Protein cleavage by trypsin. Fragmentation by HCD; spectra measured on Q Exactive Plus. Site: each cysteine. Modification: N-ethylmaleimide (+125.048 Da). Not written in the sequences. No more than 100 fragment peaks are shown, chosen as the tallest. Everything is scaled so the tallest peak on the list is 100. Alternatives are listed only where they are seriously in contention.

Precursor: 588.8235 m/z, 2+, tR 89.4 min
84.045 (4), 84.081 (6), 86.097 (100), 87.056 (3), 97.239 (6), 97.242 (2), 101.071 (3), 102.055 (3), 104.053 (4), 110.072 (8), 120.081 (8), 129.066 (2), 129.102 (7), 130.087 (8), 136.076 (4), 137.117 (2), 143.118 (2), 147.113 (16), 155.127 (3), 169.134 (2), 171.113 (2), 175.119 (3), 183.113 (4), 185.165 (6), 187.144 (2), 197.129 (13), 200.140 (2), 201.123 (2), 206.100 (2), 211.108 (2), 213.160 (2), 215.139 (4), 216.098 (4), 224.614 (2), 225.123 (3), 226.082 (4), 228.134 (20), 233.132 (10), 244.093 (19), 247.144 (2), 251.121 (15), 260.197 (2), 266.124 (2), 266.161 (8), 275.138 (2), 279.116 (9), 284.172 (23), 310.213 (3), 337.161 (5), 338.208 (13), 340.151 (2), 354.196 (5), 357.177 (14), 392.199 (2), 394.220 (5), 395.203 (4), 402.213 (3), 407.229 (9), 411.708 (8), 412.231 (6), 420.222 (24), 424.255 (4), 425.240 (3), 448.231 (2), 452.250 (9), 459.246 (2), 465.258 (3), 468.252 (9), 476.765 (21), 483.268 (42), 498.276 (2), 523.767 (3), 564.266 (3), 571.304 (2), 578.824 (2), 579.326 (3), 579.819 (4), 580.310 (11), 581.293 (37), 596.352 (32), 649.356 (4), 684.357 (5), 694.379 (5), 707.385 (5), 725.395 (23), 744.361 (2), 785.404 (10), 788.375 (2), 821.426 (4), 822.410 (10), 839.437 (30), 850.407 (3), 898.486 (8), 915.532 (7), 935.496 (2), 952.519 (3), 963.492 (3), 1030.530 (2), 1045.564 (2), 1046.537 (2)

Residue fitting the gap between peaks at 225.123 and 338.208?
Delta = 113.085; match: leucine or isoleucine (L/I) (residue mass 113.084).

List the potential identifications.
[Gln->pyro-Glu]-QILNEIAQHK - firm

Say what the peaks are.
{"84.05": "a1", "84.08": "immonium K-NH3", "86.10": "immonium L/I", "87.06": "immonium N", "101.07": "immonium Q", "102.06": "immonium E", "110.07": "immonium H", "129.10": "y1-H2O", "130.09": "y1-NH3", "147.11": "y1", "197.13": "a2", "200.14": "internal LN-CO", "216.10": "internal NE-CO", "225.12": "b2", "226.08": "internal NE-H2O", "228.13": "internal LN", "244.09": "internal NE", "266.12": "internal QH", "266.16": "y2-H2O", "284.17": "y2", "310.21": "a3", "337.16": "internal AQH", "338.21": "b3", "354.20": "y6-H2O++", "357.18": "internal LNE", "394.22": "y3-H2O", "395.20": "y3-NH3", "411.71": "y7-NH3++", "412.23": "y3", "420.22": "y7++", "424.26": "a4", "452.25": "b4", "465.26": "y4-H2O", "468.25": "y8-NH3++", "476.77": "y8++", "483.27": "y4", "564.27": "b5-NH3", "579.33": "y5-NH3", "579.82": "precursor-H2O++", "580.31": "precursor-NH3++", "581.29": "b5", "596.35": "y5", "694.38": "b6", "707.39": "y6-H2O", "725.40": "y6", "821.43": "y7-H2O", "822.41": "y7-NH3", "839.44": "y7", "935.50": "y8-NH3", "952.52": "y8", "1030.53": "b9"}

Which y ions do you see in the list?
y1, y2, y3, y4, y5, y6, y7 and y8.

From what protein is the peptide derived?
Protein peanut (pnut, P40797), residues 303 to 312.